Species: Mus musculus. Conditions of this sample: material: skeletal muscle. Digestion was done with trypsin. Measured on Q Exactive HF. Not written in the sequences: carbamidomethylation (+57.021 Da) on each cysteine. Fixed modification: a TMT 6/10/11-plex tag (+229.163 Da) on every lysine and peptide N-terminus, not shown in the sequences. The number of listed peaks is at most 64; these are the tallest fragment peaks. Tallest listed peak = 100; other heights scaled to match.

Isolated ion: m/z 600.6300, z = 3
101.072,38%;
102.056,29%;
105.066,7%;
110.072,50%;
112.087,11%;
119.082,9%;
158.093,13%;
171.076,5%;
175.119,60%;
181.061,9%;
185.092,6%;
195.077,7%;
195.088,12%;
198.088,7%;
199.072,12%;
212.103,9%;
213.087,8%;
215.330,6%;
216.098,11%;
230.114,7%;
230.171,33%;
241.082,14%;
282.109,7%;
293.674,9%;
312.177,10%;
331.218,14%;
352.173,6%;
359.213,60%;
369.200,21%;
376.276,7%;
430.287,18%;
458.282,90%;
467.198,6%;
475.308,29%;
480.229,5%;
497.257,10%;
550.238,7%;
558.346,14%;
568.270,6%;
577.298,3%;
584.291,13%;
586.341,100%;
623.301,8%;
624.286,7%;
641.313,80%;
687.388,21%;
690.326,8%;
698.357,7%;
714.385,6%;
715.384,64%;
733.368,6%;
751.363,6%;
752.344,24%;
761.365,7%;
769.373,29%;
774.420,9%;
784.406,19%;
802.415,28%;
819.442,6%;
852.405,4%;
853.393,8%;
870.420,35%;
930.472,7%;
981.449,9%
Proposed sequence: EVQESQTQGSQGHR (prob. 0.90)
Intensity explained: 84%
Measured neutral mass: 1798.868 Da
Order not shown by the fragments: none
Ions assigned:
101.072,38% Imm-Q;
102.056,29% Imm-E;
105.066,7% none;
110.072,50% Imm-H;
112.087,11% Imm-R-NH3;
119.082,9% none;
158.093,13% y1-NH3;
171.076,5% none;
175.119,60% y1;
181.061,9% none;
185.092,6% none;
195.077,7% none;
195.088,12% int(GH);
198.088,7% int(SQ-H2O);
199.072,12% none;
212.103,9% int(QT-H2O);
213.087,8% none;
215.330,6% none;
216.098,11% int(SQ);
230.114,7% int(QT);
230.171,33% tag ion;
241.082,14% none;
282.109,7% none;
293.674,9% none;
312.177,10% y2;
331.218,14% a1;
352.173,6% y3-NH3;
359.213,60% b1;
369.200,21% y3;
376.276,7% none;
430.287,18% a2;
458.282,90% b2;
467.198,6% none;
475.308,29% none;
480.229,5% y4-NH3;
497.257,10% y4;
550.238,7% none;
558.346,14% a3;
568.270,6% none;
577.298,3% none;
584.291,13% y5;
586.341,100% b3;
623.301,8% y6-H2O;
624.286,7% y6-NH3;
641.313,80% y6;
687.388,21% a4;
690.326,8% none;
698.357,7% b4-NH3;
714.385,6% none;
715.384,64% b4;
733.368,6% none;
751.363,6% y7-H2O;
752.344,24% y7-NH3;
761.365,7% none;
769.373,29% y7;
774.420,9% a5;
784.406,19% b5-H2O;
802.415,28% b5;
819.442,6% none;
852.405,4% y8-H2O;
853.393,8% y8-NH3;
870.420,35% y8;
930.472,7% b6;
981.449,9% y9-NH3